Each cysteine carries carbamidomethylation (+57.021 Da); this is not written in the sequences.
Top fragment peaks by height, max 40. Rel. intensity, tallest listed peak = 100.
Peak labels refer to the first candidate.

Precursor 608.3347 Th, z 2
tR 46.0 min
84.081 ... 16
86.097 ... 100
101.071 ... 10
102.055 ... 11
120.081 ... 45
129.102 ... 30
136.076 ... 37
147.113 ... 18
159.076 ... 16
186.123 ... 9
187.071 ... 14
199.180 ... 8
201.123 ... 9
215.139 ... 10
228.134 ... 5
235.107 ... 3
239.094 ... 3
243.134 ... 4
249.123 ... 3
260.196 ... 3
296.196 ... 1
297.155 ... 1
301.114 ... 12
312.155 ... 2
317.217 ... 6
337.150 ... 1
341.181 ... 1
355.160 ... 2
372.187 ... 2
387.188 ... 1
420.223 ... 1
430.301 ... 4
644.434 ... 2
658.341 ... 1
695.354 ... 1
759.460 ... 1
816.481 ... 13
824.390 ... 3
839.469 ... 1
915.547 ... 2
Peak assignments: 86.097 [immonium L/I]; 129.102 [y1-H2O]; 147.113 [y1]; 159.076 [a2]; 84.081 [immonium K-NH3]; 187.071 [b2]; 816.481 [y8]; 301.114 [b3]; 215.139 [int. TI]; 317.217 [y3]; 430.301 [y4]; 260.196 [y2]; 915.547 [y9]; 644.434 [y6]; 387.188 [int. GDTI]; 759.460 [y7]
ID: DANVGDTIIGIK
How sure: confident, 99%
Alternative assignments: nothing close
Share of listed intensity explained: 60%
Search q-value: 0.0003
Precursor neutral mass: 1214.655 Da

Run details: Protease used: trypsin. Spectra from Q Exactive HF.